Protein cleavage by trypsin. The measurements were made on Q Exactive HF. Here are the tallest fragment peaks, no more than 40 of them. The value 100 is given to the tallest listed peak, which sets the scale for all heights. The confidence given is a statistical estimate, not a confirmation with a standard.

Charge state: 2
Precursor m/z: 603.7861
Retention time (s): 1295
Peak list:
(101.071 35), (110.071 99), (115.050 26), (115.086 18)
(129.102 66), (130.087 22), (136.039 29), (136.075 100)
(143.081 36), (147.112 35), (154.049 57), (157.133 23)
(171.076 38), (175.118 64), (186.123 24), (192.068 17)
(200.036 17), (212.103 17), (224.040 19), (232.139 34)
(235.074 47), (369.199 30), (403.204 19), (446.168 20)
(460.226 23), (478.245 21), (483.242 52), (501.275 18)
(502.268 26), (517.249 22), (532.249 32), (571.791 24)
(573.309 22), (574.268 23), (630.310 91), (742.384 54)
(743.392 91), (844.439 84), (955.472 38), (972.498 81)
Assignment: SM[Oxidation]QTLFNHGR
Confidence: 0.99
Mods: oxidation on M2
Elemental formula: C50H79N17O16S
Precursor error: -2.9 ppm
Intensity explained: 50%
Cleavages seen: 8 of 9
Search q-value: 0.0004
Measured neutral mass: 1205.558 Da
Order not fixed by the main ion series: S1-M2
Peak assignments: Q immonium (101.071), H immonium (110.071), b2-CH4SO (171.076), y1 (175.118), y2 (232.139), b2 (235.074), y3 (369.199), b4-H2O (446.168), y4 (483.242), y5 (630.310), y6 (743.392), y7 (844.439), y8-NH3 (955.472), y8 (972.498)